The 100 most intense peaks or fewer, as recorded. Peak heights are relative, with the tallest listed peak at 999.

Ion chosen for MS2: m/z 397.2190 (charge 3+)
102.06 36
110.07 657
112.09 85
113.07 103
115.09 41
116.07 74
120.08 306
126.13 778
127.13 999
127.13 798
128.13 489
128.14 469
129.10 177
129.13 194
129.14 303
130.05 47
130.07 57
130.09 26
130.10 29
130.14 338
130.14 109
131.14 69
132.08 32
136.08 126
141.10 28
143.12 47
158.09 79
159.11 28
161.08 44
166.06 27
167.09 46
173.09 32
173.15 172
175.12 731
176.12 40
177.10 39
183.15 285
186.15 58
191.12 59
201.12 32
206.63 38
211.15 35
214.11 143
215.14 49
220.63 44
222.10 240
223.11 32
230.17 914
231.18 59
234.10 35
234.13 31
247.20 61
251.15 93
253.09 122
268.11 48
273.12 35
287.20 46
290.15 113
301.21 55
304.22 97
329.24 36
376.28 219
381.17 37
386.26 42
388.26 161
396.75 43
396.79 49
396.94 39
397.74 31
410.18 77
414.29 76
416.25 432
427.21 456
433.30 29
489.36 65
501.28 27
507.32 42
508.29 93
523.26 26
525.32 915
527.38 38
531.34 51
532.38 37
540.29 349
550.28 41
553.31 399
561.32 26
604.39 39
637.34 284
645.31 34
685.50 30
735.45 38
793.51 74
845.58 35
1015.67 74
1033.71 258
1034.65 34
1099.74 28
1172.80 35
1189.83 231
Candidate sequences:
1) (+229.16)-WHPLHDR, 0.99
Modifications: a TMT 6/10/11-plex tag on the N-terminus
Precursor error: -0.3 ppm
Bonds covered: 6 of 6
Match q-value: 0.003
From protein: Ornithine carbamoyltransferase (argF, Q0K783)
Residues: 40-46
Species: Cupriavidus necator
Observed mass: 1188.635 Da
Peptide ends: one end was not made by the enzyme
Labelled peaks: 110.07 -> immonium H, 112.09 -> immonium R-NH3, 126.13 -> reporter, 127.13 -> reporter, 127.13 -> reporter, 128.13 -> reporter, 128.14 -> reporter, 129.13 -> reporter, 129.14 -> reporter, 130.14 -> reporter, 130.14 -> reporter, 131.14 -> reporter, 158.09 -> y1-NH3, 175.12 -> y1, 176.12 -> y1 M+1, 183.15 -> internal PL-CO, 211.15 -> internal PL, 214.11 -> y3++, 230.17 -> whole tag, 231.18 -> whole tag M+1, 251.15 -> internal LH, 253.09 -> internal HD, 273.12 -> y2-NH3, 290.15 -> y2, 388.26 -> a1, 410.18 -> y3-NH3, 416.25 -> b1, 427.21 -> y3, 523.26 -> y4-NH3, 525.32 -> a2, 540.29 -> y4, 553.31 -> b2, 637.34 -> y5

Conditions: Source species: Cupriavidus necator H16. The proteins were cleaved with trypsin. Instrument for these spectra: Q Exactive. Fragment peaks have been charge-reduced to 1+ wherever their charge could be determined.